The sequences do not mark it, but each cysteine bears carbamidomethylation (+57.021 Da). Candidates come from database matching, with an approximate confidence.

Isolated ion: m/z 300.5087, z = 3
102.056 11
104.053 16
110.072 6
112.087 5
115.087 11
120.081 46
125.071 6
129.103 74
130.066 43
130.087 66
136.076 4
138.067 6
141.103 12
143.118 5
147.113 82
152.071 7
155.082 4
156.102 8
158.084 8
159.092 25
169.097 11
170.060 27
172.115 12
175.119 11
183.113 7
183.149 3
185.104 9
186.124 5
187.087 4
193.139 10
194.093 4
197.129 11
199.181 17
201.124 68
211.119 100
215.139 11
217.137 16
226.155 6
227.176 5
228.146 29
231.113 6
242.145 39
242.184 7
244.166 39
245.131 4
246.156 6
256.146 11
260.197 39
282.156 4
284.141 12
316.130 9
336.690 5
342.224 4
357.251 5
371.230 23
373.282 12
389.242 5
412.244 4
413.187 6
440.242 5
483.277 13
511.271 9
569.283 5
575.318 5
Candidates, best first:
  ARPWELK	almost certain, 99%
Modifications: none; Elemental formula: C42H66N12O10; Monoisotopic mass: 898.5025 Da; Taxon: Neurospora crassa; Precursor neutral mass: 898.504 Da; Stretches of unproven order: A1-R2
Fragment annotation: y1 (147.113) | y2 (260.197) | y3 (389.242) | y4 (575.318) | y5++ (336.690) | b2 (228.146) | b4 (511.271) | b4++ (256.146) | y1-H2O (129.103) | y1-NH3 (130.087) | y3-H2O (371.230) | b2-NH3 (211.119) | RPW internal (440.242) | RPWE internal (569.283) | imm(E) (102.056) | imm(R-NH3) (112.087) | imm(W) (159.092)

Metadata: Species: Neurospora crassa. Recorded for this sample: strain: FGSC 2489; genotype: wild type; medium: Vogel's salts, pre-grown on 2% sucrose; treatment: cellobiose; dose: 0.5%; time: 2 minute. Proteolysis was carried out with trypsin. Measured on Q Exactive.